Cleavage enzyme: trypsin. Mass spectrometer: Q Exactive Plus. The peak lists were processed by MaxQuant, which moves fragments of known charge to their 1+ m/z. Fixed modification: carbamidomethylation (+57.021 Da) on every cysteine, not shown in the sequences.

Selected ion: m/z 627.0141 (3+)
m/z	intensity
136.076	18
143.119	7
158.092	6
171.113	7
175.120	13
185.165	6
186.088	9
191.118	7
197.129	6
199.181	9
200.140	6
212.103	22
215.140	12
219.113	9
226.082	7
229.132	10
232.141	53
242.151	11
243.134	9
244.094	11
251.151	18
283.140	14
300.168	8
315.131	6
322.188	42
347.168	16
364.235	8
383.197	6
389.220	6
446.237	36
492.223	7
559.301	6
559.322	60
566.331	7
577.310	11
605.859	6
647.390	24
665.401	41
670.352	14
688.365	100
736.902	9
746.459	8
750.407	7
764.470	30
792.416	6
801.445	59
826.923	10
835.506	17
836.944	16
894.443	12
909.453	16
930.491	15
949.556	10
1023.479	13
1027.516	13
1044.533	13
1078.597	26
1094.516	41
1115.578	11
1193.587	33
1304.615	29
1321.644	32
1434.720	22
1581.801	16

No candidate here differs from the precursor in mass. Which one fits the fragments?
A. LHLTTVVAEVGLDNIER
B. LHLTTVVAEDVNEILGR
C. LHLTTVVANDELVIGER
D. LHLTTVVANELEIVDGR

D, peptide LHLTTVVANELEIVDGR.

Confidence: very strong, 99%
Annotated peaks: 175.12 -> y1; 232.14 -> y2; 347.17 -> y3; 446.24 -> y4; 559.32 -> y5; 688.37 -> y6; 801.45 -> y7; 930.49 -> y8; 1044.53 -> y9; 1115.58 -> y10; 251.15 -> b2; 364.24 -> b3; 566.33 -> b5; 665.40 -> b6; 764.47 -> b7; 835.51 -> b8; 949.56 -> b9; 1078.60 -> b10; 158.09 -> y1-NH3; 670.35 -> y6-H2O; 1027.52 -> y9-NH3; 647.39 -> b6-H2O; 746.46 -> b7-H2O; 143.12 -> VA-CO internal; 171.11 -> VA internal; 186.09 -> AN internal; 197.13 -> LT-H2O internal; 215.14 -> LT internal; 226.08 -> NE-H2O internal; 243.13 -> EL internal; 244.09 -> NE internal; 315.13 -> ANE internal